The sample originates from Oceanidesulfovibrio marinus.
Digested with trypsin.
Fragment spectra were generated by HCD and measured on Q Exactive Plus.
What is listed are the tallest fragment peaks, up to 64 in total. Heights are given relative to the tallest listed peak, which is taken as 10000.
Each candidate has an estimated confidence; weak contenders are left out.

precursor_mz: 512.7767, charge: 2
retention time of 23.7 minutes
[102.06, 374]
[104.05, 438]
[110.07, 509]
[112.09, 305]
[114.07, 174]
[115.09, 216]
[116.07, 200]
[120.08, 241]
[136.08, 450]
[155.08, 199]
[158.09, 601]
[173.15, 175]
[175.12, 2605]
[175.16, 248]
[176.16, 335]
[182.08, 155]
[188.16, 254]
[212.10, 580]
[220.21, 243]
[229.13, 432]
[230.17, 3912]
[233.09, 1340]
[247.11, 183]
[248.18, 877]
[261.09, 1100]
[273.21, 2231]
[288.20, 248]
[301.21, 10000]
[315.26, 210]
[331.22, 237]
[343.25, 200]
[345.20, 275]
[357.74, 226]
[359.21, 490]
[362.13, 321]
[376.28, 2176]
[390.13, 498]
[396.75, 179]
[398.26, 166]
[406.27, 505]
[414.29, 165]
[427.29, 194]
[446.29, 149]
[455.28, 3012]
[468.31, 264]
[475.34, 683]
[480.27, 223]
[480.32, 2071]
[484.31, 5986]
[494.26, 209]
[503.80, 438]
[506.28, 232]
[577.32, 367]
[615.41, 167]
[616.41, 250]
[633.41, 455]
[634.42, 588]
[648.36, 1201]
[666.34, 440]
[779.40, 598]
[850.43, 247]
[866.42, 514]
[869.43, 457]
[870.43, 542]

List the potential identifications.
[TMT6plex]-EFAAMAR
Est. probability: 99%
Not ruled out: none in contention

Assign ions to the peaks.
y1 175.12, y6 666.34, b1 359.21, b2 506.28, b3 577.32, b4 648.36, b5 779.40, b6 850.43, y1-NH3 158.09, y2-NH3 229.13, a1 331.22, imm E 102.06, imm M 104.05, imm R-NH3 112.09, imm F 120.08, tag ion 230.17